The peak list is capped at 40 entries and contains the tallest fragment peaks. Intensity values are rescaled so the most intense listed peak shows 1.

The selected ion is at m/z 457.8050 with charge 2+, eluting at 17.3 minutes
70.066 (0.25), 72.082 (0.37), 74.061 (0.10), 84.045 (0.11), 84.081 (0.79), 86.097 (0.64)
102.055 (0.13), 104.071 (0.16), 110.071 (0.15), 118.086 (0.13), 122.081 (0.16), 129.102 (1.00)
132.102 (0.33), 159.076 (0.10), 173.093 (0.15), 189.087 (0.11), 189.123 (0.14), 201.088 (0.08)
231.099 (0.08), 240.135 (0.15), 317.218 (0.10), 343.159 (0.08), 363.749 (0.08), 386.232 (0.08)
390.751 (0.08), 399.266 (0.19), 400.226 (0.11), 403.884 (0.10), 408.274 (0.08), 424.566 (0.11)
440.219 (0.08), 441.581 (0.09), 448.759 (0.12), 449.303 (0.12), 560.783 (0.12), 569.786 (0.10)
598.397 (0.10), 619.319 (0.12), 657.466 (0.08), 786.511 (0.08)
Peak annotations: 118.086: y1 +V, 189.123: y2 +A, 317.218: y3 +K, 657.466: y6 +KVI, 786.511: y7 +E, 598.397: b5, 363.749: b6^2+ +K, 399.266: b7^2+ +A, 240.135: b2-H2O, 390.751: b7-NH3^2+, 72.082: imm. V, 84.045: imm. E-H2O, 84.081: imm. K-NH3, 86.097: imm. L/I, 102.055: imm. E
Candidates:
* KEKVIKAV	very high, 99%
Modifications: none; Molecular formula: C42H79N11O11; Cleavages seen: 5 of 7; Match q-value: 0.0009; Protein: S-adenosylmethionine synthase isoform type-2 (MAT2A, P31153); Position in protein: 223-230; Precursor neutral mass: 913.595 Da

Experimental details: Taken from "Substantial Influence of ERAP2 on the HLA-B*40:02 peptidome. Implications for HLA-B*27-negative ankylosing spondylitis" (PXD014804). The material is from Homo sapiens. Conditions of this sample: strain: HMy2.C1R transfected with HLA-B*40:02; material: B lymphoblastoid cells; extract: HLA class I-bound peptides (W6/32 immunoaffinity, acid elution). The analysis was done without digesting the sample with a protease. Mass spectrometer Q Exactive, fragmentation HCD.